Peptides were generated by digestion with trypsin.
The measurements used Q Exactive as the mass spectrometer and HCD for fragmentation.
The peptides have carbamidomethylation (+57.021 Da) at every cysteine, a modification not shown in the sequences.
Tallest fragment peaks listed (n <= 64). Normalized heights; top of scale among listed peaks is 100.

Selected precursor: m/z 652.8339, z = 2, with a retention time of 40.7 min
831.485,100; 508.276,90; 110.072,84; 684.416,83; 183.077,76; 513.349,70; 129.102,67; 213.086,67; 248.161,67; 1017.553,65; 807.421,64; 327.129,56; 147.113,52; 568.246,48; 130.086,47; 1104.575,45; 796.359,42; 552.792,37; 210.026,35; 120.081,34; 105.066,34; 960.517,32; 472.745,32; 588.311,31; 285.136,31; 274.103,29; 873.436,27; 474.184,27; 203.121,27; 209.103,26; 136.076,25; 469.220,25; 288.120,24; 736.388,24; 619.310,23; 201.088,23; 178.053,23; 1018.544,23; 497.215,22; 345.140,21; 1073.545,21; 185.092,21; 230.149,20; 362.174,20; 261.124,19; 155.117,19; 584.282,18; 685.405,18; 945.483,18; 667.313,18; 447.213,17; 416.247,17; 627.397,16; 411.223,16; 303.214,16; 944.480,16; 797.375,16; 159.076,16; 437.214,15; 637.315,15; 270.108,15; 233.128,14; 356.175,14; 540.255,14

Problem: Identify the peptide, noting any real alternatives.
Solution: (ac)-SASGEFGNPLRK
Estimated confidence: secure
Close rivals: none close

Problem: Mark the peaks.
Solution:
120.081 imm(F)
129.102 y1-H2O
130.086 y1-NH3
147.113 y1
159.076 int(AS)
183.077 b2-H2O
201.088 b2
270.108 b3-H2O
274.103 int(SGE)
288.120 b3
303.214 y2
327.129 b4-H2O
345.140 b4
416.247 y7++
474.184 b5
513.349 y4
552.792 y10++
588.311 y11++
627.397 y5
684.416 y6
831.485 y7
960.517 y8
1017.553 y9
1104.575 y10

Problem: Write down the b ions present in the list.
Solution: b2, b3, b4 and b5.